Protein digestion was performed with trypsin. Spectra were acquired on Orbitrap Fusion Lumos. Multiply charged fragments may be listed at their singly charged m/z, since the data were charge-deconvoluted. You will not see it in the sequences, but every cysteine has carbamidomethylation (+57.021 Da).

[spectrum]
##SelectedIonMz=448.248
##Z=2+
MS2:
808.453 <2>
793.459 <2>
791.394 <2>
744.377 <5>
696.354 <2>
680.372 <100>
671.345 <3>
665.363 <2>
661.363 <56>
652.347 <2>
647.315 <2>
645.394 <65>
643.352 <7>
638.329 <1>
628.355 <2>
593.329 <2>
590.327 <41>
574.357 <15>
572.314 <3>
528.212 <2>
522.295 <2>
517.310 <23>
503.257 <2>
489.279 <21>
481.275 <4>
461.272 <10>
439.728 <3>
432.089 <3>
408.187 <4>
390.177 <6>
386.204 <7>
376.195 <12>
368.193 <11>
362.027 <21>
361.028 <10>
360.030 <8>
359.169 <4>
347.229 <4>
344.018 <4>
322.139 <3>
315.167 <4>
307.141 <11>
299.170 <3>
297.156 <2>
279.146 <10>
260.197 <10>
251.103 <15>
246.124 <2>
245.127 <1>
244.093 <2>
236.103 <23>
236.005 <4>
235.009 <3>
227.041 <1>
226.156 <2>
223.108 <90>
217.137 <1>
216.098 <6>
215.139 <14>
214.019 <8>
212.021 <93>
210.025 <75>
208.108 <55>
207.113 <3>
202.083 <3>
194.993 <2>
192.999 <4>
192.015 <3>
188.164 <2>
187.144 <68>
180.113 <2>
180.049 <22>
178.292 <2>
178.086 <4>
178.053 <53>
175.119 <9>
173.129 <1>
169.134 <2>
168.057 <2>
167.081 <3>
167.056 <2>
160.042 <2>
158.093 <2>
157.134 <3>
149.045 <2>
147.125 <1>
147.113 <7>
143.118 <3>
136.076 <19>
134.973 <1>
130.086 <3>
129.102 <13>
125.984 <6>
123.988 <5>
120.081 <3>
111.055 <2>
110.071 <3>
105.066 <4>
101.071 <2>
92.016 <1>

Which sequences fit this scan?
SYAINSIK (99%)

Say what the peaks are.
  147.113 y1
  260.197 y2
  347.229 y3
  461.272 y4
  574.357 y5
  645.394 y6
  808.453 y7
  251.103 b2
  322.139 b3
  129.102 y1-H2O
  130.086 y1-NH3
  223.108 a2
  297.156 int. INS-H2O
  299.170 int. AIN
  315.167 int. INS
  386.204 int. AINS
  136.076 imm Y

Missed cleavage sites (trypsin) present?
None were missed.

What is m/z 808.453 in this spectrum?
m/z 808.453 is labelled y7, which refers to the last 7 residues (YAINSIK), charge 1+.